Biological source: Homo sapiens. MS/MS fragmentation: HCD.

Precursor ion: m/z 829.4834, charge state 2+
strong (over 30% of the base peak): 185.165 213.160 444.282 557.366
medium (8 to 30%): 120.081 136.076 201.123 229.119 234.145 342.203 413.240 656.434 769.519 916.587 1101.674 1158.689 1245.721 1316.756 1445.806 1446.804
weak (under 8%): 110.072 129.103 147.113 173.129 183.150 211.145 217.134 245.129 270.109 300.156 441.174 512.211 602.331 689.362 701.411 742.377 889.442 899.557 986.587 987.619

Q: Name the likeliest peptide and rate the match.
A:
1. IVEASGGGAFLVLPLSK 99%

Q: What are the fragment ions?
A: 120.081: immonium F; 129.103: y1-H2O; 147.113: y1; 173.129: int LS-CO; 183.150: int LP-CO; 185.165: a2; 201.123: int LS; 211.145: int LP; 213.160: b2; 229.119: int VE; 234.145: y2; 300.156: int VEA; 342.203: b3; 413.240: b4; 444.282: y4; 557.366: y5; 656.434: y6; 742.377: b9; 769.519: y7; 889.442: b10; 899.557: y8-NH3; 916.587: y8; 987.619: y9; 1101.674: y11; 1158.689: y12; 1245.721: y13; 1316.756: y14; 1445.806: y15; 1446.804: y15 isotope

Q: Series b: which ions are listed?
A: b2, b3, b4, b9 and b10.

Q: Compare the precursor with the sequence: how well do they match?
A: The theoretical value, m/z 829.4798, yields a relative error of +4.3 ppm.

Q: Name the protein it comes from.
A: Coronin-1B (CORO1B, Q9BR76), residues 51 to 67.